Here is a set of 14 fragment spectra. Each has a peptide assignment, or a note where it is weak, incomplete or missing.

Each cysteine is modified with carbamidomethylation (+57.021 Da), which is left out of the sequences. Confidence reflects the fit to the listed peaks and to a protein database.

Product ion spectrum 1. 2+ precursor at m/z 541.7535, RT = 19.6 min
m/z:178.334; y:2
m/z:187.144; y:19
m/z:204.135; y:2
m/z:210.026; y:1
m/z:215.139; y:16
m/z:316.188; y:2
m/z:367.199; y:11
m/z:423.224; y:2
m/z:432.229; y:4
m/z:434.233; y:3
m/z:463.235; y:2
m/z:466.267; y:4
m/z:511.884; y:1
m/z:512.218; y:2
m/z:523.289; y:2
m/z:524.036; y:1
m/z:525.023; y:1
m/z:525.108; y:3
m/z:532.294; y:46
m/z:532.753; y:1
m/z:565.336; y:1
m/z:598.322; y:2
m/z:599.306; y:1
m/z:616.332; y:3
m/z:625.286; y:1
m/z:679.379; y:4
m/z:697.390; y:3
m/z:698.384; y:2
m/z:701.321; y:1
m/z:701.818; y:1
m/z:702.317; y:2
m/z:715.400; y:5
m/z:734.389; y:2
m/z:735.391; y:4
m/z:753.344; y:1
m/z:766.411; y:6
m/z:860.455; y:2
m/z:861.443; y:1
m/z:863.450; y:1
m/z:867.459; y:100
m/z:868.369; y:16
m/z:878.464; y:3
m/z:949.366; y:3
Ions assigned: 625.286 is y_5 | 753.344 is y_6 | 868.369 is y_7 | 215.139 is b_2 | 187.144 is a_2 | 532.753 is prec-H2O 2+
Call: TLDQDTFDK
Certainty: highly likely, 90%
Modified residues: none; Theoretical neutral mass: 1081.4928 Da; Intensity explained: 19%; Residues whose order the peaks leave open: T1-L2, D5-K9

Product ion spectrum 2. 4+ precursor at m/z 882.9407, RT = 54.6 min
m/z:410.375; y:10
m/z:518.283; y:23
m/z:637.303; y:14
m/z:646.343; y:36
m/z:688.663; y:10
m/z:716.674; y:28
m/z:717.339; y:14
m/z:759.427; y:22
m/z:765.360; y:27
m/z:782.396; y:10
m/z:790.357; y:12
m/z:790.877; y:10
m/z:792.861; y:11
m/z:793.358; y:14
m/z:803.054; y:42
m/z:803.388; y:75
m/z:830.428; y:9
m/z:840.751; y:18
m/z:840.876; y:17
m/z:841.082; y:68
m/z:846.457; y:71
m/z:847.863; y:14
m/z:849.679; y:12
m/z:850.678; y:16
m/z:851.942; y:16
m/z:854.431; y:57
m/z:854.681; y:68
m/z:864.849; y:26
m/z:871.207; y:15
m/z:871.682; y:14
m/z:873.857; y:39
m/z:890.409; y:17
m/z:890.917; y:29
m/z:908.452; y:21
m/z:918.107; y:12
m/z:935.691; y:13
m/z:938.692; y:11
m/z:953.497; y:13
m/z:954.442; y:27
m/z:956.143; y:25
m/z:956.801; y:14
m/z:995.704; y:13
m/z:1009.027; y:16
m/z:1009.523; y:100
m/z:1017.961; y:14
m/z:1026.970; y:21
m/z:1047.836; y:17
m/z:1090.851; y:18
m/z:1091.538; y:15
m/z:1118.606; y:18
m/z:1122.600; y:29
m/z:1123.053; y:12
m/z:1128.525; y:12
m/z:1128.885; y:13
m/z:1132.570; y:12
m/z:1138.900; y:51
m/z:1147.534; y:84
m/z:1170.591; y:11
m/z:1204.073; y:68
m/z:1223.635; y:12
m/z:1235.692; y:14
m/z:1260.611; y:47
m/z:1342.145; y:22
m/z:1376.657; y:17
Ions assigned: 518.283 is y_4 | 646.343 is y_5 | 759.427 is y_6 | 846.457 is y_7 | 1009.523 is y_8 | 1122.600 is y_9 | 1235.692 is y_10 | 840.876 is b_15 2+ | 890.409 is b_16 2+ | 954.442 is b_17 2+ | 1147.534 is b_21 2+ | 1204.073 is b_22 2+ | 1260.611 is b_23 2+ | 1342.145 is b_24 2+ | 1017.961 is b_19-NH3 2+ | 1376.657 is b_25-H2O 2+ | 890.917 is b_16 2+ M+1
Call: IPGFSESHPLQDEDQVQGSLEIIYSLQEELK
Certainty: highly likely, 90%
Modified residues: none; Theoretical neutral mass: 3527.7308 Da; Intensity explained: 39%; Residues whose order the peaks leave open: I1-Q15, G18-E21, E28-K31

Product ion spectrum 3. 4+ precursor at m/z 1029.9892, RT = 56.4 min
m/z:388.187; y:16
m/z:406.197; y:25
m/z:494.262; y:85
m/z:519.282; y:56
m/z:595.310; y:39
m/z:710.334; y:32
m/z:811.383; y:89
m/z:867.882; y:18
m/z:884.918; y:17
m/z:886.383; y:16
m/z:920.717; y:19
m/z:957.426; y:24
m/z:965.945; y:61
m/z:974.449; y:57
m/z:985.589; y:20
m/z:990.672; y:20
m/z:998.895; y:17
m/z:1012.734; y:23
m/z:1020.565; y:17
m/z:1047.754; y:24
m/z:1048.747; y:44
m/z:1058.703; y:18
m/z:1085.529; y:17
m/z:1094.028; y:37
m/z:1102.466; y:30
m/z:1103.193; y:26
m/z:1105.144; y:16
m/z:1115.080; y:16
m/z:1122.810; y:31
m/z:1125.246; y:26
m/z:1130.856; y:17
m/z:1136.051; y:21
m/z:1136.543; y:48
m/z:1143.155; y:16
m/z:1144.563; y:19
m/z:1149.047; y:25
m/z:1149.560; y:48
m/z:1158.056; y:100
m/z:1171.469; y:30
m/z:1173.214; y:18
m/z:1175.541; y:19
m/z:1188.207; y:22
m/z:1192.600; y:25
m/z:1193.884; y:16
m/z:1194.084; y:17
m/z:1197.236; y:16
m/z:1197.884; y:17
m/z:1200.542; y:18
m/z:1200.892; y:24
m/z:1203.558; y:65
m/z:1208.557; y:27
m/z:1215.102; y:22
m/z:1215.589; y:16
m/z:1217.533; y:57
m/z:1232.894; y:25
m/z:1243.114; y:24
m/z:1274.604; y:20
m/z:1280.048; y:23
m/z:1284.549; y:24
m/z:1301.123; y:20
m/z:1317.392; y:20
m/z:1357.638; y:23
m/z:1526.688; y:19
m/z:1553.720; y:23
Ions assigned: 494.262 is y_4 | 595.310 is y_5 | 710.334 is y_6 | 811.383 is y_7 | 974.449 is y_8 | 1217.533 is y_10 | 1094.028 is y_19 2+ | 1158.056 is y_21 2+ | 1357.638 is y_25 2+ | 406.197 is b_3 | 519.282 is b_4 | 1274.604 is b_11 | 957.426 is y_8-NH3 | 1149.047 is y_21-H2O 2+ | 388.187 is b_3-H2O
Call: EIYIPLNNDAMENGDLGAINLLTNSDVDQYTDTPSYK
Certainty: highly likely, 90%
Modified residues: none; Theoretical neutral mass: 4115.9158 Da; Intensity explained: 37%; Residues whose order the peaks leave open: E1-Y3, P5-M11, N13-L16, G17-A18, I19-V27, D28-Q29, P34-K37

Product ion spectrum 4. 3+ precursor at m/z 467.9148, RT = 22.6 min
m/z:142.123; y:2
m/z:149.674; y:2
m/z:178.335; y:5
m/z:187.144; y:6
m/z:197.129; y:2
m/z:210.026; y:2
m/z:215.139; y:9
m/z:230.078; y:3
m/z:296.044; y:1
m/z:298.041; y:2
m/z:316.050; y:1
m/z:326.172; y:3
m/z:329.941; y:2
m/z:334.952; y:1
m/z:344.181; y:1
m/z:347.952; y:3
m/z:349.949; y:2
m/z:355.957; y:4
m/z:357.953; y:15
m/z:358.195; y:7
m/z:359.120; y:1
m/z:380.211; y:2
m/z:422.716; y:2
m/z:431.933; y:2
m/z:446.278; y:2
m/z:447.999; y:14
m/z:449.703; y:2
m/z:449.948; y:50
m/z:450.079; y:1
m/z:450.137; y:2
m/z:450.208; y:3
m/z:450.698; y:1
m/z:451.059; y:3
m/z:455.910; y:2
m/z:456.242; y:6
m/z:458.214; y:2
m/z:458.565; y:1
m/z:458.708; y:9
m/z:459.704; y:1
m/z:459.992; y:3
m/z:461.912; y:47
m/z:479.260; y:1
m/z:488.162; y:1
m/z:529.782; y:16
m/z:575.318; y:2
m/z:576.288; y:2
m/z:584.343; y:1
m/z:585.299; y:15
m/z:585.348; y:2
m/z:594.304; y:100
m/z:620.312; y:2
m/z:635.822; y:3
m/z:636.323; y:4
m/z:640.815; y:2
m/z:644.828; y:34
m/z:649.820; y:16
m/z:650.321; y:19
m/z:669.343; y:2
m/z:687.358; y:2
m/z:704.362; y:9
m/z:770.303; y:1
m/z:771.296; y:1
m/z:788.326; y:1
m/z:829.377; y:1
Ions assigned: 584.343 is y_5 | 358.195 is y_6 2+ | 422.716 is y_7 2+ | 479.260 is y_8 2+ | 529.782 is y_9 2+ | 594.304 is y_10 2+ | 644.828 is y_11 2+ | 215.139 is b_2 | 344.181 is b_3 | 687.358 is b_6 | 585.299 is y_10-H2O 2+ | 635.822 is y_11-H2O 2+ | 197.129 is b_2-H2O | 326.172 is b_3-H2O | 669.343 is b_6-H2O | 187.144 is a_2 | 461.912 is prec-H2O 3+ | 636.323 is y_11-H2O 2+ M+1
Call: LTETLEMPKPDK
Certainty: almost certain, 98%
Modified residues: none; Theoretical neutral mass: 1400.7221 Da; Intensity explained: 55%; Residues whose order the peaks leave open: P8-K12

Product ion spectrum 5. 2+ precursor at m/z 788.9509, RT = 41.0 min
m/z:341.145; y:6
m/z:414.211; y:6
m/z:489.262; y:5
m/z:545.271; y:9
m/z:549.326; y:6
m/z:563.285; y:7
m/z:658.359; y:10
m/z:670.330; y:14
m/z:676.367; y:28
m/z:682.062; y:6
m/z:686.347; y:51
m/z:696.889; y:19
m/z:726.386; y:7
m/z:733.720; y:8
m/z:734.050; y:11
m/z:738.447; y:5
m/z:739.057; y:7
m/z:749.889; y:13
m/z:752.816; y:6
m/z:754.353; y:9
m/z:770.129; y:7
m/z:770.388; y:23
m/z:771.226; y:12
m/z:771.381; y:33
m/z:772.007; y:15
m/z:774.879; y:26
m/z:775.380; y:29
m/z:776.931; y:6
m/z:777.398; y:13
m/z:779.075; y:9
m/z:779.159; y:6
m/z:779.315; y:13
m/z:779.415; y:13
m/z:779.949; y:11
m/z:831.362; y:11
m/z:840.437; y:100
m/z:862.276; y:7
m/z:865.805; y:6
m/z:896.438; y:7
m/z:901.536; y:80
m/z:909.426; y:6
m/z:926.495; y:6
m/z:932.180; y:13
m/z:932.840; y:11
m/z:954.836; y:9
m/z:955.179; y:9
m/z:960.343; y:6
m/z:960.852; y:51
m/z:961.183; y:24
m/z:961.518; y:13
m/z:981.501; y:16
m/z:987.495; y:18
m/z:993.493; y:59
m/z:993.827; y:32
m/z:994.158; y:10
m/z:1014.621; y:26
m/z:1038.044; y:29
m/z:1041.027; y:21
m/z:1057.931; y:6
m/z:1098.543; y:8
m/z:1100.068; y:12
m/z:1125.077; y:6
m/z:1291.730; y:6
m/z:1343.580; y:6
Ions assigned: 549.326 is y_5 | 901.536 is y_9 | 1014.621 is y_10 | 1291.730 is y_13 | 696.889 is y_14 2+ | 563.285 is b_6 | 676.367 is b_7 | 545.271 is b_6-H2O | 658.359 is b_7-H2O | 779.949 is prec-H2O 2+
Call: AITGGYLPLAATLTSK
Certainty: highly likely, 90%
Modified residues: none; Theoretical neutral mass: 1575.8872 Da; Intensity explained: 19%; Residues whose order the peaks leave open: A1-I2, G4-Y6, P8-A11, T12-K16

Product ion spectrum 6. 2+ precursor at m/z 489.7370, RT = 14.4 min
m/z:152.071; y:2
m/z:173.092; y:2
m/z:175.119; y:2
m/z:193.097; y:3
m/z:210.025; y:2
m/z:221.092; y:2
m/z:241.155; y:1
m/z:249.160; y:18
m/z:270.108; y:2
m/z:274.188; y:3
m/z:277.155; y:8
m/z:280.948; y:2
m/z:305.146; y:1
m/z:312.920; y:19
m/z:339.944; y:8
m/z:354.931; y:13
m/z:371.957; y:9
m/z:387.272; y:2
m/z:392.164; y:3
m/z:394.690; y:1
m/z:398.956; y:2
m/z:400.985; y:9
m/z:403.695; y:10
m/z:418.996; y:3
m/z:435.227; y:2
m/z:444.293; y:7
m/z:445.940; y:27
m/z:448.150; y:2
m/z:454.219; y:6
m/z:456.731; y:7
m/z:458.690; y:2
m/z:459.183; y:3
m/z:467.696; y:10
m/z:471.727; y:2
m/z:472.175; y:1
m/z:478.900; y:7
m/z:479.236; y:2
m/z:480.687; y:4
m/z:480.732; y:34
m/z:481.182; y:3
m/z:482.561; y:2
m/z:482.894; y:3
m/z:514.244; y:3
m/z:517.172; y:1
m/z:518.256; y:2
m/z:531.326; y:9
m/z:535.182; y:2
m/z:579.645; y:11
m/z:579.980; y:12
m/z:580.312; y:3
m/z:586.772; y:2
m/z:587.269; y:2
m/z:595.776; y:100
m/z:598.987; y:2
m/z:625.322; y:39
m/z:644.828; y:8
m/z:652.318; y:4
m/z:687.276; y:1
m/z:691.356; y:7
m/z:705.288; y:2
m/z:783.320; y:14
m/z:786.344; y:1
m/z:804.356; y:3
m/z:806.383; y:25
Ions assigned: 175.119 is y_1 | 274.188 is y_2 | 387.272 is y_3 | 444.293 is y_4 | 531.326 is y_5 | 691.356 is y_6 | 806.383 is y_7 | 403.695 is y_7 2+ | 454.219 is y_8 2+ | 173.092 is b_2 | 448.150 is b_4 | 535.182 is b_5 | 705.288 is b_7 | 804.356 is b_8 | 394.690 is y_7-H2O 2+ | 270.108 is b_3-H2O | 517.172 is b_5-H2O | 687.276 is b_7-H2O | 786.344 is b_8-H2O | 480.732 is prec-H2O 2+
Call: ATDCSGLVR
Certainty: almost certain, 99%
Modified residues: only the fixed ones; Theoretical neutral mass: 977.4600 Da; Intensity explained: 25%; Residues whose order the peaks leave open: none

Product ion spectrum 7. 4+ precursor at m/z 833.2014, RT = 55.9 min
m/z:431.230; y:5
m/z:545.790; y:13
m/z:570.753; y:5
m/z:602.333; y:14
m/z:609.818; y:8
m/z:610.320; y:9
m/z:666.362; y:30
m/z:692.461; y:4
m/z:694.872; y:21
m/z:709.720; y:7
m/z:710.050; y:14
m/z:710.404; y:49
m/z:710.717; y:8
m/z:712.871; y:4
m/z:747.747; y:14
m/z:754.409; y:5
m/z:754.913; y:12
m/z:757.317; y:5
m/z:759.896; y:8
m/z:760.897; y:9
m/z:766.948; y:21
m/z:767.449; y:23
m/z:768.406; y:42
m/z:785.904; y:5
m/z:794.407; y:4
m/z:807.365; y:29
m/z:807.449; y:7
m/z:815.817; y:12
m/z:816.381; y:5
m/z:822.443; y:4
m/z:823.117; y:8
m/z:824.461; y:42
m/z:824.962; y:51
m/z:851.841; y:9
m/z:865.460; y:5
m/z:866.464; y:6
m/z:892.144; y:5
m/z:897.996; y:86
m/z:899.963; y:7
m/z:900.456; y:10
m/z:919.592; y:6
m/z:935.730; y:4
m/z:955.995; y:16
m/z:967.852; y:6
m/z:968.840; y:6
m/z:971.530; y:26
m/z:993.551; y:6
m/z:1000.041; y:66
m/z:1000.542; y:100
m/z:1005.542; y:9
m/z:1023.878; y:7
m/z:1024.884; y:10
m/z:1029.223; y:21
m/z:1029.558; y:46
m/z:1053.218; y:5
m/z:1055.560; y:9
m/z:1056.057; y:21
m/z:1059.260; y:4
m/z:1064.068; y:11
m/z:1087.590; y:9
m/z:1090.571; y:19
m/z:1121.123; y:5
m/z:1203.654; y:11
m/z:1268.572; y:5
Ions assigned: 710.404 is y_13 2+ | 766.948 is y_14 2+ | 824.461 is y_15 2+ | 897.996 is y_16 2+ | 971.530 is y_17 2+ | 1000.041 is y_18 2+ | 1064.068 is y_19 2+ | 709.720 is y_19 3+ | 822.443 is y_22 3+ | 967.852 is y_26 3+ | 1005.542 is y_27 3+ | 754.409 is y_27 4+ | 1029.223 is y_28 3+ | 865.460 is b_8 | 1090.571 is b_10 | 545.790 is b_10 2+ | 1203.654 is b_11 | 602.333 is b_11 2+ | 666.362 is b_12 2+ | 694.872 is b_13 2+ | 768.406 is b_14 2+ | 955.995 is b_17 2+ | 1055.560 is y_19-NH3 2+ | 759.896 is b_14-NH3 2+ | 710.050 is y_19 3+ M+1 | 767.449 is y_14 2+ M+1 | 824.962 is y_15 2+ M+1 | 1000.542 is y_18 2+ M+1 | 1029.558 is y_28 3+ M+1 | 1056.057 is y_19-NH3 2+ M+1
Call: MIALDLHAPQIQGFFDIPIDHLM(ox)GVPILAK
Certainty: highly likely, 90%
Modified residues: oxidation on M23; Theoretical neutral mass: 3328.7716 Da; Intensity explained: 76%; Residues whose order the peaks leave open: M1-I2, D5-A8, P9-Q10, P18-K30

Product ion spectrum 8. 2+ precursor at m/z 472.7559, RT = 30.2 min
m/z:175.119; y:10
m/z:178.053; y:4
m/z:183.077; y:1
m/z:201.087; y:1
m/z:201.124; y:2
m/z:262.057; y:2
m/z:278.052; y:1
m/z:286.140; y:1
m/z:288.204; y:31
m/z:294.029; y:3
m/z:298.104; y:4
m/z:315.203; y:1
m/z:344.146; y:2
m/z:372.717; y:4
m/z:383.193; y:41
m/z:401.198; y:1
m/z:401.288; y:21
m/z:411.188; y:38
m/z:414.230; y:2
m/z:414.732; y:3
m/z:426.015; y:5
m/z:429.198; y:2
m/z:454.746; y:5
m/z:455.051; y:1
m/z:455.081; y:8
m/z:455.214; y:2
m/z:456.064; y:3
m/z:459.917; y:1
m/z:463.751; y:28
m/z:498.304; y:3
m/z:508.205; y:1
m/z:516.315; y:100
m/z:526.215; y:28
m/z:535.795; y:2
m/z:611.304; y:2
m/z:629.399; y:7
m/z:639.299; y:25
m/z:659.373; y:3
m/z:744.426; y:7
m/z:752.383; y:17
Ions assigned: 175.119 is y_1 | 288.204 is y_2 | 401.288 is y_3 | 516.315 is y_4 | 629.399 is y_5 | 315.203 is y_5 2+ | 744.426 is y_6 | 372.717 is y_6 2+ | 201.087 is b_2 | 429.198 is b_4 | 498.304 is y_4-H2O | 183.077 is b_2-H2O | 298.104 is b_3-H2O | 411.188 is b_4-H2O | 526.215 is b_5-H2O | 639.299 is b_6-H2O | 752.383 is b_7-H2O | 463.751 is prec-H2O 2+ | 344.146 is int(DID)
Call: EADIDLLR
Certainty: almost certain, 99%
Modified residues: none; Theoretical neutral mass: 943.4975 Da; Intensity explained: 78%; Residues whose order the peaks leave open: E1-A2

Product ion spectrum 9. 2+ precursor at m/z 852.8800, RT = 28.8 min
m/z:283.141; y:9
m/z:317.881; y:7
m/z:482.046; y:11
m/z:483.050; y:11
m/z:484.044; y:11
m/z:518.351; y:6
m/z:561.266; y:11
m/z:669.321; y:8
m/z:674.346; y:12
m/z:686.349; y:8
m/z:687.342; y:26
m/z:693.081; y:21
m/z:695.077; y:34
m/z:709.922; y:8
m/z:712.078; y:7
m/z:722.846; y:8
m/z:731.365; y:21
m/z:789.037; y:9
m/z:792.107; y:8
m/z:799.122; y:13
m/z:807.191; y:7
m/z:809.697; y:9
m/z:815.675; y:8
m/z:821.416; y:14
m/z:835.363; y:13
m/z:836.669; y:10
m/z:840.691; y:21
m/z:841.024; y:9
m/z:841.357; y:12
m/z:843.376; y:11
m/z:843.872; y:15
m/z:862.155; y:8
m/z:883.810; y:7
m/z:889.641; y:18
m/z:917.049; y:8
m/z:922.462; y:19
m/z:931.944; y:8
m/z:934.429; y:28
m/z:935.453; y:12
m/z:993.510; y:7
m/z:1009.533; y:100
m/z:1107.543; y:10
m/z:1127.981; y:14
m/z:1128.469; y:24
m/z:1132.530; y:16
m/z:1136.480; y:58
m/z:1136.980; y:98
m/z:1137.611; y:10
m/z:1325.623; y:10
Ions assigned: 561.266 is y_5 | 674.346 is y_6 | 821.416 is y_7 | 922.462 is y_8 | 993.510 is y_9 | 1107.543 is y_10 | 1325.623 is y_12 | 843.872 is prec-H2O 2+
Call: YSESMNATFLDNQGK
Certainty: highly likely, 90%
Modified residues: none; Theoretical neutral mass: 1703.7461 Da; Intensity explained: 12%; Residues whose order the peaks leave open: Y1-E3, S4-M5, D11-K15

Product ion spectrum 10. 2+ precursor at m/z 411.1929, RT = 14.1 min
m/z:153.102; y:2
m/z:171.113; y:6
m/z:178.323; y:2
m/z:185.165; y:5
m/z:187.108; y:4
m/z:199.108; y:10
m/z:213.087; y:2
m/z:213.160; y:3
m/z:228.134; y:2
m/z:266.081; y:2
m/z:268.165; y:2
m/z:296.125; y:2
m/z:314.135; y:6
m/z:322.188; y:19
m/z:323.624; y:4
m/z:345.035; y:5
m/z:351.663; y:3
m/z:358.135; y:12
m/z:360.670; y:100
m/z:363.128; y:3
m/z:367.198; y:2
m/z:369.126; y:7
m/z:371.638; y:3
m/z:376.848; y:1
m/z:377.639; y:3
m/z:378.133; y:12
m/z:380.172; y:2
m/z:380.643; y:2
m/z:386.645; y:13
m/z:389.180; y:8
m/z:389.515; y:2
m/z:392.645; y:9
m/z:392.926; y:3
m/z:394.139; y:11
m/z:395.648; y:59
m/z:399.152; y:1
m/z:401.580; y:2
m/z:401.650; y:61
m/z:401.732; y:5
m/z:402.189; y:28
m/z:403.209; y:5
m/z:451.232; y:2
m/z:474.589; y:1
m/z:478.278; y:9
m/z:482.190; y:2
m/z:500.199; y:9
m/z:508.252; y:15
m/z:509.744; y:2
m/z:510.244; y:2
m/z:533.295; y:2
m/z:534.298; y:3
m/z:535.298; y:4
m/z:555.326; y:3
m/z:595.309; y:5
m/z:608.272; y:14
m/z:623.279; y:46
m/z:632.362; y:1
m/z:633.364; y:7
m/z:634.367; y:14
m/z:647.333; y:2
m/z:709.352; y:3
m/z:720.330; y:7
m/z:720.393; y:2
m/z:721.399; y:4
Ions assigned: 322.188 is y_2 | 451.232 is y_3 | 508.252 is y_4 | 623.279 is y_5 | 720.330 is y_6 | 360.670 is y_6 2+ | 199.108 is b_2 | 314.135 is b_3 | 500.199 is b_5 | 351.663 is y_6-H2O 2+ | 296.125 is b_3-H2O | 482.190 is b_5-H2O | 171.113 is a_2 | 402.189 is prec-H2O 2+ | 213.087 is int(PD) | 399.152 is int(PDGE)
Call: TPDGEFR
Certainty: almost certain, 99%
Modified residues: none; Theoretical neutral mass: 820.3715 Da; Intensity explained: 44%; Residues whose order the peaks leave open: F6-R7

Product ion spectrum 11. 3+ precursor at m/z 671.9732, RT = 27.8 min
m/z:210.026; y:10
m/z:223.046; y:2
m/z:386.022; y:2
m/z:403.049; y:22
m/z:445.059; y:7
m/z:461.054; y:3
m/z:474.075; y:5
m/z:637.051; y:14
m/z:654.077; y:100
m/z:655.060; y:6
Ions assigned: no assignments
Call: FVNEALDNNEQSVEDYK
Certainty: about even, 60%

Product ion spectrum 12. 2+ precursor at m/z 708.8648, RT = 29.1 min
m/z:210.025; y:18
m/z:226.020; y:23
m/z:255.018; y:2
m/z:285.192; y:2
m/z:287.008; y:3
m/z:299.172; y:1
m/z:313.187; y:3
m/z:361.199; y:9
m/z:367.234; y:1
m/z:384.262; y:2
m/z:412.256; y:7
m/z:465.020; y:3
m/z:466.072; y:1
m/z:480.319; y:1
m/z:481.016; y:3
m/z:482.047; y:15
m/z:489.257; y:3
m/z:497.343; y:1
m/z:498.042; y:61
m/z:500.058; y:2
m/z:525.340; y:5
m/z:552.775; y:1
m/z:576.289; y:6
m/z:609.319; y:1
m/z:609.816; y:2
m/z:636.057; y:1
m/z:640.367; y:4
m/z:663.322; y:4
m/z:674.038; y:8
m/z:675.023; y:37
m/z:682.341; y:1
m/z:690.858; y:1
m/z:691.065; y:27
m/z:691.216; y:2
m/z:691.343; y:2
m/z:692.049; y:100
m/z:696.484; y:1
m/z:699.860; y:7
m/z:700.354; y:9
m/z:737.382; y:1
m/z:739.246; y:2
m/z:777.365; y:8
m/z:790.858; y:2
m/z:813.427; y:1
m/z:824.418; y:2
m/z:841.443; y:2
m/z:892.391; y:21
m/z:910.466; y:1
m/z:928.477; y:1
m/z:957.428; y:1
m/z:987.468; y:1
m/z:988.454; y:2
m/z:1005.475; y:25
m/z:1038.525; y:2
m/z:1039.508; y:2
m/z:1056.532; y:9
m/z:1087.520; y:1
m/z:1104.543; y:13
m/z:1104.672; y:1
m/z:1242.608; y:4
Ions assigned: 361.199 is y_2 | 489.257 is y_3 | 576.289 is y_4 | 663.322 is y_5 | 777.365 is y_6 | 892.391 is y_7 | 1005.475 is y_8 | 1104.543 is y_9 | 552.775 is y_9 2+ | 609.319 is y_10 2+ | 313.187 is b_4 | 412.256 is b_5 | 525.340 is b_6 | 640.367 is b_7 | 841.443 is b_9 | 928.477 is b_10 | 1056.532 is b_11 | 1242.608 is b_12 | 987.468 is y_8-H2O | 988.454 is y_8-NH3 | 1087.520 is y_9-NH3 | 737.382 is b_8-NH3 | 824.418 is b_9-NH3 | 910.466 is b_10-H2O | 1038.525 is b_11-H2O | 1039.508 is b_11-NH3 | 285.192 is a_4 | 384.262 is a_5 | 497.343 is a_6 | 699.860 is prec-H2O 2+ | 700.354 is prec-NH3 2+ | 609.816 is y_10 2+ M+1
Call: AGAIVIDNSSQWR
Certainty: almost certain, 99%
Modified residues: none; Theoretical neutral mass: 1415.7157 Da; Intensity explained: 33%; Residues whose order the peaks leave open: A1-A3

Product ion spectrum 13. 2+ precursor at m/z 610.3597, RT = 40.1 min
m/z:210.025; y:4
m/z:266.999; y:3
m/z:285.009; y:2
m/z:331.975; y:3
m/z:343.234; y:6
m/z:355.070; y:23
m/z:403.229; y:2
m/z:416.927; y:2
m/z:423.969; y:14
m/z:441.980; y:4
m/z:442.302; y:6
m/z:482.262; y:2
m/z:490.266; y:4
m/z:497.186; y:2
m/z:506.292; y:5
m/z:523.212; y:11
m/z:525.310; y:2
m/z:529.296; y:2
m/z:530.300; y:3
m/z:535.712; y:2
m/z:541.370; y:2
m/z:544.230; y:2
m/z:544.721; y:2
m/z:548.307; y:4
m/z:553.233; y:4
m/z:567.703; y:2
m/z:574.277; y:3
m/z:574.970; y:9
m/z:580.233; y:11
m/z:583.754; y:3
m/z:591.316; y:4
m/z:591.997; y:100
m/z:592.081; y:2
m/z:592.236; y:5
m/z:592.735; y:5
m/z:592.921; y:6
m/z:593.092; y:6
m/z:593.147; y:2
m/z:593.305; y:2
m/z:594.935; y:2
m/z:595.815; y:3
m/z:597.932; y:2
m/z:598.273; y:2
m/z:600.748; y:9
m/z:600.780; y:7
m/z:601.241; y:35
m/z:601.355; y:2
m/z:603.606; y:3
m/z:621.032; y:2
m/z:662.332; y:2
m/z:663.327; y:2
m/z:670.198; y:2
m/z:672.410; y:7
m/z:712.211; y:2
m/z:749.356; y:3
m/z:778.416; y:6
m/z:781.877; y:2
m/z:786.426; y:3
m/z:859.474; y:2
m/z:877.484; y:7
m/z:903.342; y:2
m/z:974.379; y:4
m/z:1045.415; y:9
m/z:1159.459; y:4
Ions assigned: 343.234 is y_3 | 442.302 is y_4 | 541.370 is y_5 | 672.410 is y_6 | 525.310 is y_9 2+ | 548.307 is b_5 | 778.416 is b_7 | 877.484 is b_8 | 530.300 is b_5-H2O | 859.474 is b_8-H2O | 601.355 is prec-H2O 2+
Call: GLYTIMVVPVK
Certainty: highly likely, 90%
Modified residues: none; Theoretical neutral mass: 1218.7046 Da; Intensity explained: 12%; Residues whose order the peaks leave open: G1-L2, Y3-I5, P9-K11

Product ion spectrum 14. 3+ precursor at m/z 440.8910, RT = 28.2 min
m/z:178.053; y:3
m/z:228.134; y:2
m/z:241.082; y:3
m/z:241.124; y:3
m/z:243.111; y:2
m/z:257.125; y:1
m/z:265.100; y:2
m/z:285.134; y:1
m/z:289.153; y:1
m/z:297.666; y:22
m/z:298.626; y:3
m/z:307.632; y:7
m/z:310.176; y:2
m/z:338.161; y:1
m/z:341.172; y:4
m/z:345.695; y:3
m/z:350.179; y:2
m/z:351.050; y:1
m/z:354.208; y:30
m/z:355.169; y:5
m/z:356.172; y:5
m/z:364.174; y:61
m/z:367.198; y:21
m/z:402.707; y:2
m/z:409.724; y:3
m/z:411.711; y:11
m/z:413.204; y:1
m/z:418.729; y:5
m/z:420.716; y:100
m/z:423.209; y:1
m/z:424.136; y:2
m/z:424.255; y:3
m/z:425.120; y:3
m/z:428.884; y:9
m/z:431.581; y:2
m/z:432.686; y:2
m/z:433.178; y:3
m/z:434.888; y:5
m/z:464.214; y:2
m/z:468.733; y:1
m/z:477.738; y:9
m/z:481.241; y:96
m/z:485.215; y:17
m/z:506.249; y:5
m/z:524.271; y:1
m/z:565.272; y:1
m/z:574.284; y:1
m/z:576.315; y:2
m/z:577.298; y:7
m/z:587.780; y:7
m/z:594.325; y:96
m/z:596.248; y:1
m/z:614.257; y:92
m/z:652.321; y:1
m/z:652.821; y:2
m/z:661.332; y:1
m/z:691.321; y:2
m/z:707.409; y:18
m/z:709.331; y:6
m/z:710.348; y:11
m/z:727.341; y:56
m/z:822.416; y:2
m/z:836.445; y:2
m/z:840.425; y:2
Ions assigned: 310.176 is y_2 | 367.198 is y_3 | 481.241 is y_4 | 241.124 is y_4 2+ | 594.325 is y_5 | 297.666 is y_5 2+ | 707.409 is y_6 | 354.208 is y_6 2+ | 836.445 is y_7 | 418.729 is y_7 2+ | 285.134 is b_2 | 356.172 is b_3 | 485.215 is b_4 | 243.111 is b_4 2+ | 614.257 is b_5 | 307.632 is b_5 2+ | 727.341 is b_6 | 364.174 is b_6 2+ | 840.425 is b_7 | 420.716 is b_7 2+ | 477.738 is b_8 2+ | 506.249 is b_9 2+ | 587.780 is b_10 2+ | 464.214 is y_4-NH3 | 577.298 is y_5-NH3 | 289.153 is y_5-NH3 2+ | 345.695 is y_6-NH3 2+ | 409.724 is y_7-H2O 2+ | 338.161 is b_3-H2O | 596.248 is b_5-H2O | 298.626 is b_5-H2O 2+ | 709.331 is b_6-H2O | 355.169 is b_6-H2O 2+ | 822.416 is b_7-H2O | 411.711 is b_7-H2O 2+ | 468.733 is b_8-H2O 2+ | 434.888 is prec-H2O 3+ | 228.134 is int(LN)
Call: HFAEELLNGYK
Certainty: almost certain, 99%
Modified residues: none; Theoretical neutral mass: 1319.6510 Da; Intensity explained: 91%; Residues whose order the peaks leave open: H1-F2

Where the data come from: Species: Staphylococcus aureus. Proteins were subjected to digestion with trypsin. Precursors were fragmented using CID; instrument: LTQ Orbitrap.